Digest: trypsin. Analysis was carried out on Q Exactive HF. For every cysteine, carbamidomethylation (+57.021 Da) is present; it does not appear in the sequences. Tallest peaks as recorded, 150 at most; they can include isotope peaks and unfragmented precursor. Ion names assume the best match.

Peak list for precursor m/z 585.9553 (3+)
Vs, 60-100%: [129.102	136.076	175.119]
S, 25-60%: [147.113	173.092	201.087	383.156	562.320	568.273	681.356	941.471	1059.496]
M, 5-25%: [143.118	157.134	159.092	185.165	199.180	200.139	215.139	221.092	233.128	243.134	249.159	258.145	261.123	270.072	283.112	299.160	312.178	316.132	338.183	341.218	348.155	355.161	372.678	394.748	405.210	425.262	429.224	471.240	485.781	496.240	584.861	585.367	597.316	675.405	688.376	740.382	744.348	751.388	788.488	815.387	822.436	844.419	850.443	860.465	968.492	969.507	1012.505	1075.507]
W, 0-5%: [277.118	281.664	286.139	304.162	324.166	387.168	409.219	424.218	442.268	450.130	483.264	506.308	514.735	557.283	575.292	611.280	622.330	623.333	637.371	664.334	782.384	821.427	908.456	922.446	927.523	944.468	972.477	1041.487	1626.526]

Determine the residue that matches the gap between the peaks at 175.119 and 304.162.
That is a gap of 129.043, so it matches glutamate (E) (residue mass 129.043).

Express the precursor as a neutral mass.
The value is 1754.844 Da, the product of (m/z − 1.00728) and 3.

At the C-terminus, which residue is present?
Arginine, R.

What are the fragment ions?
mz,ion
175.12,y1 +R
304.16,y2 +E
405.21,y3 +T
568.27,y4 +Y
681.36,y5 +I
844.42,y6 +Y
941.47,y7 +P
471.24,y7(2+)
1012.51,y8 +A
429.22,b3 +KWN
597.32,b5 +PA
299.16,b5(2+)
744.35,b6 +M[Oxidation]
372.68,b6(2+)
815.39,b7 +A
1075.51,b9 +PY
751.39,b7-CH4SO
316.13,internal PAM[Oxidation]
387.17,internal PAM[Oxidation]A
136.08,Imm-Y
159.09,Imm-W

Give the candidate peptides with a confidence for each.
KWNPAM[Oxidation]APYIYTER (secure)

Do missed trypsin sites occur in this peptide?
1; cleavage was missed after K1.

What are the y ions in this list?
y1, y2, y3, y4, y5, y6, y7 and y8.